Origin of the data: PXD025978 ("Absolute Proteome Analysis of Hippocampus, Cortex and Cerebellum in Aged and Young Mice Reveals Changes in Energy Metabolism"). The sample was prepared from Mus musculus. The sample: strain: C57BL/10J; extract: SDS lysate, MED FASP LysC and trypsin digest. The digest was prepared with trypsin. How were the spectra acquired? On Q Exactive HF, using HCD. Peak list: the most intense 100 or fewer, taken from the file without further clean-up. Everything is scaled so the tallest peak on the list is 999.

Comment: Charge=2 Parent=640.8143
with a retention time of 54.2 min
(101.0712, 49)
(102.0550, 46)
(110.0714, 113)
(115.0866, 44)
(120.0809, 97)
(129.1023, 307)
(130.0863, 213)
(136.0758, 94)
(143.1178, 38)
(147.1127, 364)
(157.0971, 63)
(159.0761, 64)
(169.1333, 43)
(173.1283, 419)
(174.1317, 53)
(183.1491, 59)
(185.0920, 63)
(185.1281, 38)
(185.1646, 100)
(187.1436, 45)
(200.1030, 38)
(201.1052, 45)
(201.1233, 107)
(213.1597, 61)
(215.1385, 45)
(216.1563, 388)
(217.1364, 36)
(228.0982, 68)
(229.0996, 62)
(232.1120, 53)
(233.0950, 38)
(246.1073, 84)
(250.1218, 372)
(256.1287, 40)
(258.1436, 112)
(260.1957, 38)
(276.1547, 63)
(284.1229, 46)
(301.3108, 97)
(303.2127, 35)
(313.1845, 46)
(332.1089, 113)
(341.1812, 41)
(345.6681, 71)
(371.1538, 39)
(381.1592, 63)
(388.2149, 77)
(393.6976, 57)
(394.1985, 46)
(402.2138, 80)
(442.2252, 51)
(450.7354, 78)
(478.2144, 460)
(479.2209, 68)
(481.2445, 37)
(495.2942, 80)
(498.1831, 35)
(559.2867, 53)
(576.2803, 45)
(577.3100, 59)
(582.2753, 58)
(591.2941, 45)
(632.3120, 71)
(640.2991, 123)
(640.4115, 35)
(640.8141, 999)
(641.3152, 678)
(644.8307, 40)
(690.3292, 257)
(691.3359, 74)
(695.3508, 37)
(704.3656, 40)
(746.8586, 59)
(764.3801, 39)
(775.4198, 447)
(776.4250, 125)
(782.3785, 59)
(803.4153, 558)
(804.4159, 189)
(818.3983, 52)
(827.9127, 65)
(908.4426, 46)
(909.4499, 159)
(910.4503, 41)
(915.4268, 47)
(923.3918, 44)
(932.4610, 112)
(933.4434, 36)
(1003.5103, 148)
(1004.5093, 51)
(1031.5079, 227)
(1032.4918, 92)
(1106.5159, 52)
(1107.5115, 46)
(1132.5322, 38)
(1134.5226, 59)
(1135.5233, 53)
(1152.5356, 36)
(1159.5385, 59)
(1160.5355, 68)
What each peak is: {"147.1127": "y1", "250.1218": "y2", "381.1592": "y3", "478.2144": "y4", "591.2941": "y5", "159.0761": "b2", "576.2803": "b5", "690.3292": "b6", "345.6681": "b6²⁺", "803.4153": "b7", "402.2138": "b7²⁺", "450.7354": "b8²⁺", "1031.5079": "b9", "1134.5226": "b10", "129.1023": "y1-H2O", "130.0863": "y1-NH3", "232.1120": "y2-H2O", "233.0950": "y2-NH3", "393.6976": "b7-NH3²⁺", "442.2252": "b8-NH3²⁺", "775.4198": "a7", "1003.5103": "a9", "1106.5159": "a10", "640.8141": "precursor²⁺", "332.1089": "internal PMC", "120.0809": "imm. F", "394.1985": "b7-NH3²⁺ iso1", "479.2209": "y4 iso1", "641.3152": "precursor²⁺ iso1", "691.3359": "b6 iso1", "776.4250": "a7 iso1", "804.4159": "b7 iso1", "1004.5093": "a9 iso1", "1107.5115": "a10 iso1", "1135.5233": "b10 iso1"}
Ranked matches:
  SARNFNLPMCK - almost certain
Modified residues: none
Formula: C54H89N17O15S2
Theoretical neutral mass: 1279.6165 Da
Precursor mass error: -2.0 ppm
Matched intensity: 59%
Bond coverage: 7 of 10
Protein: Succinyl-CoA:3-ketoacid coenzyme A transferase 1, mitochondrial (Oxct1, Q9D0K2)
Organism: Mus musculus
Neutral mass: 1279.614 Da
Order not shown by the fragments: S1-A2, R3-F5